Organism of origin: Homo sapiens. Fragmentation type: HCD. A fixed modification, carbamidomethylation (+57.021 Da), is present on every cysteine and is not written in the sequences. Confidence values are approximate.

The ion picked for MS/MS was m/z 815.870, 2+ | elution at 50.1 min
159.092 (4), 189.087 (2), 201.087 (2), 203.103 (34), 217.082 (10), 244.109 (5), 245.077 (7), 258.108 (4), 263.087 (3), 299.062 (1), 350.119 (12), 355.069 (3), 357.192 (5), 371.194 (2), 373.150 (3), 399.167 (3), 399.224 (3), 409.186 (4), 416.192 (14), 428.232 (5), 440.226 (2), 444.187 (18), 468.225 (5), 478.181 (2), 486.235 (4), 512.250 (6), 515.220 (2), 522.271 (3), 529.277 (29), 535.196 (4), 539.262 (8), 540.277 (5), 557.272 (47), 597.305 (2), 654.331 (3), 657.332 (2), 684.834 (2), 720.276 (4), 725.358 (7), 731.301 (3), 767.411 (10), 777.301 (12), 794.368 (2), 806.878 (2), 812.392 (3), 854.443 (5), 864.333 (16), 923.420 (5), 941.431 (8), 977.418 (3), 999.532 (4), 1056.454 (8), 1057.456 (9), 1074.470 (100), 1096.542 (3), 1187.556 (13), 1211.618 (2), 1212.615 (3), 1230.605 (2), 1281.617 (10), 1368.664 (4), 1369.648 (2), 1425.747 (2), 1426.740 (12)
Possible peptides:
1. AEGWLPLSGGQGQSED 0.99
Modified residues: none; Elemental formula: C69H103N19O27; Monoisotopic mass: 1629.7271 Da; Matched intensity: 74%; Backbone bonds with an ion: 12 of 15; Source protein: Rabenosyn-5 (RBSN, Q9H1K0); Protein positions: 440-455; Taxon: Homo sapiens; Residues the ladder does not order: A1-E2, G10-Q11, E15-D16
Matched peaks: 1074.47 is y11, 557.27 is b5, 529.28 is a5, 444.19 is b4, 864.33 is y9, 416.19 is a4, 1187.56 is y12, 350.12 is y3, 777.30 is y8, 217.08 is int(SE), 767.41 is b7, 1281.62 is b13, 1057.46 is y11-NH3, 1056.45 is y11-H2O, 539.26 is b5-H2O, 245.08 is y2-H2O, 244.11 is int(GW), 357.19 is int(GWL), 854.44 is b8, 540.28 is int(PLSGGQ), 159.09 is Imm-W, 258.11 is b3, 486.24 is int(EGWL), 535.20 is y5, 1368.66 is b14, 720.28 is y7, 1096.54 is b11, 654.33 is b6, 263.09 is y2, 373.15 is int(EGW), 977.42 is y10, 478.18 is y4, 201.09 is b2, 189.09 is int(SE-CO)